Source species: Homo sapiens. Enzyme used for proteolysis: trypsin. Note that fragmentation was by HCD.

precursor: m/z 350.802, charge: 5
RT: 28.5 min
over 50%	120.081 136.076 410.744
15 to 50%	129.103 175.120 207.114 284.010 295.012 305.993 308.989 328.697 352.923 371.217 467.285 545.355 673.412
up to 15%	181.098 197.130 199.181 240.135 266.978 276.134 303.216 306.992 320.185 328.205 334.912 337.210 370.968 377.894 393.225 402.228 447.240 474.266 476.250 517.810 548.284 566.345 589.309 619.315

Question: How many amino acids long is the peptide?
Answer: 14 residues long.

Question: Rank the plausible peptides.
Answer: AYQKQPTIFQNKKR (99%)

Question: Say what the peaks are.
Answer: 410.744 -> y6(2+), 136.076 -> immonium Y, 120.081 -> immonium F, 207.114 -> a2, 545.355 -> y4, 328.697 -> y5-NH3(2+), 175.120 -> y1, 467.285 -> y7(2+), 673.412 -> y5, 337.210 -> y5(2+), 377.894 -> y9(3+), 276.134 -> int(FQ), 548.284 -> int(YQKQ), 402.228 -> y6-NH3(2+), 517.810 -> y8(2+), 303.216 -> y2

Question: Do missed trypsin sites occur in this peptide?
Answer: Cleavage did not occur after K4, K12 and K13; the total is 3.

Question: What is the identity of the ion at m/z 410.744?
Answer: Peak m/z 410.744 -> y6(2+): the last 6 residues (FQNKKR), charge 2+.

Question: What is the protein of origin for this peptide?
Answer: Small ribosomal subunit protein uS17 (RPS11, P62280), residues 9 to 22.

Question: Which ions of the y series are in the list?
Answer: y1, y2, y4, y5, y6, y7, y8 and y9.